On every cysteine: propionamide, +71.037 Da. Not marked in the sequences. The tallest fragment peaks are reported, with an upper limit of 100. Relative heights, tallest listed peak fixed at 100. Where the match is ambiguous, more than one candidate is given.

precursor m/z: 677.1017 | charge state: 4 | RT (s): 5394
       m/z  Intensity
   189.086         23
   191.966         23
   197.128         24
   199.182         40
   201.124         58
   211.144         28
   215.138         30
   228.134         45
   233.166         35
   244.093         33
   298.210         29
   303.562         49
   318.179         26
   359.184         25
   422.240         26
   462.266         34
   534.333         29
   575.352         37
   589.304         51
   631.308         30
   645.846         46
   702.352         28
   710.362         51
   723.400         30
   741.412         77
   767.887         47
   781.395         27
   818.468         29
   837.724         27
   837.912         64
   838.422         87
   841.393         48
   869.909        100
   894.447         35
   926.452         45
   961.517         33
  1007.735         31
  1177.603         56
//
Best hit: SLQDIIAILGM[Oxidation]DELSEE[Methyl]DKLTVSR 65%; else SLQDIIAILGM[Oxidation]DELSE[Methyl]EDKLTVSR 25%
These differ only in where the modification sits.
Marked peaks (top candidate):
| m/z | ion |
|---|---|
| 197.128 | int. LT-H2O |
| 201.124 | b2 |
| 215.138 | int. LT |
| 244.093 | int. QD |
| 298.210 | int. IIA |
| 462.266 | y4 |
| 575.352 | y5 |
| 589.304 | y10^2 |
| 645.846 | y11^2 |
| 710.362 | y12^2 |
| 723.400 | b7-H2O |
| 741.412 | b7 |
| 767.887 | y13^2 |
| 818.468 | y7 |
| 837.912 | y15-CH4SO^2 |
| 841.393 | y14^2 |
| 869.909 | y15^2 |
| 894.447 | y16-CH4SO^2 |
| 926.452 | y16^2 |
| 961.517 | y8 |
| 1177.603 | y10 |

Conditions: Source organism: Bos taurus. Sample conditions: strain: German Holstein; material: kidney cortex and medulla; medium: total mixed ration, 15% crude protein. Enzyme: trypsin. Source instrument: Q Exactive HF.